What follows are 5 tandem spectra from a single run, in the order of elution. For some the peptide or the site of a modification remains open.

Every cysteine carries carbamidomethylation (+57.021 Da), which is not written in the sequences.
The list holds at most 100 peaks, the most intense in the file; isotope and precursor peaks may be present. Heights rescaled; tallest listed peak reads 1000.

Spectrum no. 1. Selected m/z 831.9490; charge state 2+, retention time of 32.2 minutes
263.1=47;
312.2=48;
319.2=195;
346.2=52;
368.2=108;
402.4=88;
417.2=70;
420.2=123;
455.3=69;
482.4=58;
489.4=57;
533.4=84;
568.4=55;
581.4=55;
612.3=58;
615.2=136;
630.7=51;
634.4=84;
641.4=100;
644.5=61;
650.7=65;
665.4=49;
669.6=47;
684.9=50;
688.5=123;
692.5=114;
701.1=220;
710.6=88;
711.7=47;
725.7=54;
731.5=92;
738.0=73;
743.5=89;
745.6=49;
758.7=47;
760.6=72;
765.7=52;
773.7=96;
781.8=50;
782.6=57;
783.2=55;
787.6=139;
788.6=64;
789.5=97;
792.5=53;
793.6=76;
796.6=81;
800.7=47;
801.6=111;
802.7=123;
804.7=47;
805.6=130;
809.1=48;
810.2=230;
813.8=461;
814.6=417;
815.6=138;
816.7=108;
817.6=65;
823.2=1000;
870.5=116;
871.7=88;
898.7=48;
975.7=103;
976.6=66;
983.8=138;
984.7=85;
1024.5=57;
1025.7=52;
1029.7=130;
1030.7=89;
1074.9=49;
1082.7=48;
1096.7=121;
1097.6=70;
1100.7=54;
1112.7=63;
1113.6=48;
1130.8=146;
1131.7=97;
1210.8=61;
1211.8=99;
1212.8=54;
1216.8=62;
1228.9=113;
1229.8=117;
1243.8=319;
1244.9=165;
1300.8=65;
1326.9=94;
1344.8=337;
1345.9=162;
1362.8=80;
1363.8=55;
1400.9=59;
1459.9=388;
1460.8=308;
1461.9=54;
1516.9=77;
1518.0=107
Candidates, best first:
1. VYTAPRPLMTLTN(+0.98)GK | secure
Precursor mass error: +1.4 ppm; Share of listed intensity explained: 45%; Backbone bonds with an ion: 12 of 14; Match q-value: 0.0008; From protein: Enoyl-CoA hydratase/isomerase domain-containing protein (Tb11.01.1910, Q383R4); Residues whose order the peaks leave open: T3-A4, P7-L8
Peak annotations: 263.1 = b2, 319.2 = y3, 402.4 = y4-18, 417.2 = b4-18, 420.2 = y4, 533.4 = y5, 615.2 = y11(2+), 634.4 = y6, 688.5 = b6, 701.1 = y13(2+), 782.6 = y14(2+), 823.2 = prec-18(2+), 898.7 = b8, 975.7 = y9, 976.6 = y9 iso1, 1029.7 = b9, 1030.7 = b9 iso1, 1112.7 = b10-18, 1130.8 = b10, 1131.7 = y10, 1210.8 = y11-18, 1228.9 = y11, 1243.8 = b11, 1244.9 = b11 iso1, 1344.8 = b12, 1345.9 = b12 iso1, 1400.9 = y13, 1459.9 = b13, 1460.8 = b13 iso1, 1516.9 = b14

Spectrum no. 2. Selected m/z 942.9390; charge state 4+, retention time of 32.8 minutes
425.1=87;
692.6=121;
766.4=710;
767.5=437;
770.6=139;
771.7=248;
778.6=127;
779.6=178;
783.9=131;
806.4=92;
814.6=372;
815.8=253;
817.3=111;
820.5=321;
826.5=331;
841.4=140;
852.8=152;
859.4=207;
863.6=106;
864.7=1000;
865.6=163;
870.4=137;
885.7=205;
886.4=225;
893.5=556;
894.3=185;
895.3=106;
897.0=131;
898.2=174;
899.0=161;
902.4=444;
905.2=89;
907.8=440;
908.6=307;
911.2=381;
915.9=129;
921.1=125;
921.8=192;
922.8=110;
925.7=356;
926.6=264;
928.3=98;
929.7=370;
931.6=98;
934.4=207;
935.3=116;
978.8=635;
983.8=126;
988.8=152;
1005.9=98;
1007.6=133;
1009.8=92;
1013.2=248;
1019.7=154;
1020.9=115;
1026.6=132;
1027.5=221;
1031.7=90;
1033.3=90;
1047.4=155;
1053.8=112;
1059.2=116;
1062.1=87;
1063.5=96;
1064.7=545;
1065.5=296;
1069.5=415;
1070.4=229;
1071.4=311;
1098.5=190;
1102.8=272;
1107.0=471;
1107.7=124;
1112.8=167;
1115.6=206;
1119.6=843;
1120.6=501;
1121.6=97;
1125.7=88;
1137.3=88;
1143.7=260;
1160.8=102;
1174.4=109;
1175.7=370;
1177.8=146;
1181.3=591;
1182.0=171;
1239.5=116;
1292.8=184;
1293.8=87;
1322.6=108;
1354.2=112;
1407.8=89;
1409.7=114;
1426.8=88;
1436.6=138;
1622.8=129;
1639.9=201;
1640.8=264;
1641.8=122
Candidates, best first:
1. KVDSFHANTQYQHAWPLLSHDDLGN(+0.98)SDQSNNTK | outside chance
2. KVDSFHANTQYQHAWPLLSHDDLGNSDQSN(+0.98)NTK | outside chance
3. KVDSFHANTQYQHAWPLLSHDDLGNSDQSNN(+0.98)TK | outside chance
Peak annotations, taking the likeliest candidate: 806.4 = y7, 814.6 = b14(2+), 864.7 = b22(3+), 893.5 = y8, 902.4 = b23(3+), 907.8 = b15(2+), 929.7 = y17(2+), 978.8 = y18(2+), 1047.4 = y10-18, 1071.4 = y19(2+), 1107.0 = y20(2+), 1112.8 = b19(2+), 1175.7 = y21(2+), 1181.3 = b20(2+), 1239.5 = y22(2+)

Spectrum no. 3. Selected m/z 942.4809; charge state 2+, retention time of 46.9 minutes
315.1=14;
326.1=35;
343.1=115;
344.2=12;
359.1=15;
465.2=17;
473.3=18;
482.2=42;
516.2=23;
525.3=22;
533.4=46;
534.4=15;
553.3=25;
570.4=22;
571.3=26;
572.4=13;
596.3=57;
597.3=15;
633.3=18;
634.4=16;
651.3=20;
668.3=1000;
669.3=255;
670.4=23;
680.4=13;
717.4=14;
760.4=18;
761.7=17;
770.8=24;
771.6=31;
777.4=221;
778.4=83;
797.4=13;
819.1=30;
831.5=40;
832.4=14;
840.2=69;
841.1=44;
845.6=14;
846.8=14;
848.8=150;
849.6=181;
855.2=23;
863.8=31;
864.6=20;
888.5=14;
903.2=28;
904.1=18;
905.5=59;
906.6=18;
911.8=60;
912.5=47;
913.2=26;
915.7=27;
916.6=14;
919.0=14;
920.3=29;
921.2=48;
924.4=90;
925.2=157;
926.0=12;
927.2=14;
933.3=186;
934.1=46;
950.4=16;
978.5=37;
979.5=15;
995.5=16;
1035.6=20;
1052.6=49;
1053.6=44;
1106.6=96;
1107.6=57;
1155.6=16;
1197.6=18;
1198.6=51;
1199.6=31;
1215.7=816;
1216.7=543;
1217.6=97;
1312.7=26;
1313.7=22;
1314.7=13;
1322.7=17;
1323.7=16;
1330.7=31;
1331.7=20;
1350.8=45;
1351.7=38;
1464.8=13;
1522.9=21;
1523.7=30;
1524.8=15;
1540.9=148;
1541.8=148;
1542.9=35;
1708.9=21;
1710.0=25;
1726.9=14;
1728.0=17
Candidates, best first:
1. GERPLDYFKPFPNFR picked at isotope +1 | secure
Share of listed intensity explained: 71%; Backbone bonds with an ion: 10 of 14; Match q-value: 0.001; From protein: Uncharacterized protein (30M24.380, Q586P5); Residues whose order the peaks leave open: G1-E2, P4-L5, P12-F14
Peak annotations: 326.1 = b3-17, 343.1 = b3, 516.2 = y4-17, 525.3 = a5, 533.4 = y4, 534.4 = y4 iso1, 553.3 = b5, 668.3 = b6, 669.3 = b6 iso1, 680.4 = y5, 777.4 = y6, 778.4 = y6 iso1, 831.5 = b7, 832.4 = b7 iso1, 848.8 = y13(2+), 905.5 = y7, 906.6 = y7 iso1, 933.3 = prec-18(2+), 978.5 = b8, 979.5 = b8 iso1, 1052.6 = y8, 1106.6 = b9, 1107.6 = b9 iso1, 1198.6 = y9-17, 1199.6 = y9-17 iso1, 1215.7 = y9, 1216.7 = y9 iso1, 1312.7 = y10-18, 1330.7 = y10, 1331.7 = y10 iso1, 1350.8 = b11, 1351.7 = b11 iso1, 1522.9 = y12-18, 1523.7 = y12-17, 1524.8 = y12-17 iso1, 1540.9 = y12, 1541.8 = y12 iso1, 1708.9 = b14, 1710.0 = b14 iso1

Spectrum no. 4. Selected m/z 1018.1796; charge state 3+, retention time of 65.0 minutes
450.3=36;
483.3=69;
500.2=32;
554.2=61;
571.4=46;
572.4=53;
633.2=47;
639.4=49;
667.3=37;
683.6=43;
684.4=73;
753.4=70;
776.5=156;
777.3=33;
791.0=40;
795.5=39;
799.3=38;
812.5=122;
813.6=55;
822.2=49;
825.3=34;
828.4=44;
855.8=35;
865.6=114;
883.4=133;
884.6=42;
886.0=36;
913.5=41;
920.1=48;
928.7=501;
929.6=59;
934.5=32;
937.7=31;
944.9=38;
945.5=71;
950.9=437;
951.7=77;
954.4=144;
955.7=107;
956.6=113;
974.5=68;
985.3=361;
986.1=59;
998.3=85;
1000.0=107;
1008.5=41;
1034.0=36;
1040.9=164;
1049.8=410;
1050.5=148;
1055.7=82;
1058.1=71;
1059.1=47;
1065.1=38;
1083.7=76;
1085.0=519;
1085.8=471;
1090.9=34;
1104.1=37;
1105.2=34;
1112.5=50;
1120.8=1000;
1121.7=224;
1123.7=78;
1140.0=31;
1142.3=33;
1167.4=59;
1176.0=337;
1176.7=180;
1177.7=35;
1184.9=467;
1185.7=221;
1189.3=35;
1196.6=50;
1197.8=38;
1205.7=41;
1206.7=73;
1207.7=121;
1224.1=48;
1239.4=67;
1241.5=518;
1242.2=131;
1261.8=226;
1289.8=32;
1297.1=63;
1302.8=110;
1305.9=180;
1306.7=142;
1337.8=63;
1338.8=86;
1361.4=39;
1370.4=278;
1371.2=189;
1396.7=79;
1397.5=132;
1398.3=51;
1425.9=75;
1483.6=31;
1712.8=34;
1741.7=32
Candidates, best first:
1. AIQEELQAAELPEVLDEEVNRYHDLK picked at isotope +1 | secure
Share of listed intensity explained: 50%; Backbone bonds with an ion: 14 of 25; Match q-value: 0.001; From protein: Trichohyalin (Tb07.13M20.220, Q57YC0); Residues whose order the peaks leave open: A1-I2, P12-D16, E17-V19, N20-R21, Y22-D24, L25-K26
Peak annotations: 554.2 = b5-17, 571.4 = b5, 667.3 = b6-17, 684.4 = b6, 795.5 = b7-17, 812.5 = b7, 813.6 = b7 iso1, 865.6 = b8-18, 883.4 = b8, 884.6 = b8 iso1, 928.7 = y15(2+), 945.5 = y7, 954.4 = b9, 956.6 = y24(3+), 985.3 = y16(2+), 1049.8 = y17(2+), 1083.7 = b10, 1085.0 = y18(2+), 1120.8 = y19(2+), 1184.9 = y20(2+), 1189.3 = b21(2+), 1196.6 = b11, 1197.8 = b11 iso1, 1241.5 = y21(2+), 1261.8 = b22-18(2+), 1302.8 = y10, 1305.9 = y22(2+), 1370.4 = y23(2+), 1396.7 = b24(2+)

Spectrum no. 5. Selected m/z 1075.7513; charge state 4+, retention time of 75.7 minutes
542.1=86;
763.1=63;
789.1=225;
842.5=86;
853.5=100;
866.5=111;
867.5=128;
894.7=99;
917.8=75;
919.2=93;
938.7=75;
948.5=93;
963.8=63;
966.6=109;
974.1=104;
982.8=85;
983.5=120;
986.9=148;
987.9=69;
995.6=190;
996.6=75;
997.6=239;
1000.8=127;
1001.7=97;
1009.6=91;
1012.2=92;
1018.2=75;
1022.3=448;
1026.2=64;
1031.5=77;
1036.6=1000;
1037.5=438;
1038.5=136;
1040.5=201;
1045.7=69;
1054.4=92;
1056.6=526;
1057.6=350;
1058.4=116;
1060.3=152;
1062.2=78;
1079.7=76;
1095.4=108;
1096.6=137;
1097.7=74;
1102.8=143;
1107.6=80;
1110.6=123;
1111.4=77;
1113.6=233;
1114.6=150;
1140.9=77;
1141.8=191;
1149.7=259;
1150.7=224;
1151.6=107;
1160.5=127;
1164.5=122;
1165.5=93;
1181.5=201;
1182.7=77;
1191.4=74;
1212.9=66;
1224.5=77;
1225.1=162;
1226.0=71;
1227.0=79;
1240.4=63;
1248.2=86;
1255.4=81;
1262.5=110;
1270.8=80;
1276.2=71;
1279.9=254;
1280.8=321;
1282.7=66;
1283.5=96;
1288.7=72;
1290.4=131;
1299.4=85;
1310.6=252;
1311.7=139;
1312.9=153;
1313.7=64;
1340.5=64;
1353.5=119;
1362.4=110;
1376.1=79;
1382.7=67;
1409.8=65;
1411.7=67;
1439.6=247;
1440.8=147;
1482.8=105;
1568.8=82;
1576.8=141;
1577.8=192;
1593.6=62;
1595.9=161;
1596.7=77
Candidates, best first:
1. VDLFFYRDPEEALKQEEATAAAEVHEEADEGYGWVER picked at isotope +1 | secure
Share of listed intensity explained: 33%; Backbone bonds with an ion: 20 of 36; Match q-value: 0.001; Residues whose order the peaks leave open: V1-D8, P9-E10, G31-R37
Peak annotations: 866.5 = y7, 974.1 = y17(2+), 995.6 = y8, 996.6 = y8 iso1, 1009.6 = y18(2+), 1056.6 = b8, 1057.6 = b8 iso1, 1060.3 = y19(2+), 1095.4 = y20(2+), 1110.6 = y9, 1111.4 = y9 iso1, 1141.8 = b19(2+), 1164.5 = y10-17 or b31(3+), 1181.5 = y10, 1182.7 = y10 iso1, 1224.5 = y22(2+), 1248.2 = b22(2+), 1282.7 = b10, 1288.7 = y23(2+), 1310.6 = y11, 1311.7 = y11 iso1, 1312.9 = b23(2+), 1362.4 = b24(2+) or y35(3+), 1411.7 = b11, 1439.6 = y12, 1440.8 = y12 iso1, 1482.8 = b12, 1576.8 = y13, 1577.8 = b13-18, 1595.9 = b13, 1596.7 = b13 iso1

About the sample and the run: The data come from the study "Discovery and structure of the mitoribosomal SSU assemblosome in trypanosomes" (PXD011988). This sample is of Trypanosoma brucei brucei TREU927 origin. Affinity-purified small subunit assembly intermediate of the Trypanosoma brucei mitochondrial ribosome was analysed by LC-MS/MS to inventory mitoribosomal proteins and maturation factors. The inventory supported a cryo-EM structure. No comparison groups are designed. Sample details: strain: TREU927; material: affinity-purified mitoribosomal small subunit assembly intermediate. The peptides come from proteins digested with trypsin. The spectra were recorded on LTQ Orbitrap Elite. Low-resolution MS/MS; allow 0.5 m/z on fragment masses.